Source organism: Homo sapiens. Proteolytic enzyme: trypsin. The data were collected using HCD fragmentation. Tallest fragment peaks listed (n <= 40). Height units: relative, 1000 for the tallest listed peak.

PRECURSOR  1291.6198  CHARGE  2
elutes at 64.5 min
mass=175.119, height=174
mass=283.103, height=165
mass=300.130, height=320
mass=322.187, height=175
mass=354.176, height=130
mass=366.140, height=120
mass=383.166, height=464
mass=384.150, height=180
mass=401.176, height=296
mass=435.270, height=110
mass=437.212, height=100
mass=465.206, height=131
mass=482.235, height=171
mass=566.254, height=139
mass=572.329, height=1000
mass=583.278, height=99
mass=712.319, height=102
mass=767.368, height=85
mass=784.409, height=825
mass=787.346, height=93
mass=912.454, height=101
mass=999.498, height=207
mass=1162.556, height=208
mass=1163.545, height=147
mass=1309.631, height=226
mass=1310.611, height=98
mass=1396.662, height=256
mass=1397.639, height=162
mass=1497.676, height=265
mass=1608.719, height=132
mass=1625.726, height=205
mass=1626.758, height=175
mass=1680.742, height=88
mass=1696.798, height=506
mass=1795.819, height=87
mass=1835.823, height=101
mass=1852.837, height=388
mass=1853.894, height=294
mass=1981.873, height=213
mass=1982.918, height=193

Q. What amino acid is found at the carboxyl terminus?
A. Arginine (R)

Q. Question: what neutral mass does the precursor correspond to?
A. Neutral mass: 2581.225 Da; formula: (m/z − 1.00728) × 2.

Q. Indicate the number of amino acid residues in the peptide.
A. Residue count: 23.

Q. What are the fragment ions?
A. y1 +R = 175.119, y2 +F = 322.187, y3 +L = 435.270, y4 +H = 572.329, y6 +PD = 784.409, y8 +SQ = 999.498, y9 +Y = 1162.556, y10 +F = 1309.631, y11 +S = 1396.662, y14 +AQT = 1696.798, b3 +NGQ = 300.130, b4 +T = 401.176, b3-NH3 = 283.103, b4-H2O = 383.166, b4-NH3 = 384.150, b5-H2O = 482.235, b6-H2O = 583.278, b7-H2O = 712.319

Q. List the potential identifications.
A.
1. NGQTVTEGVAQTSFYSQPDHLFR - high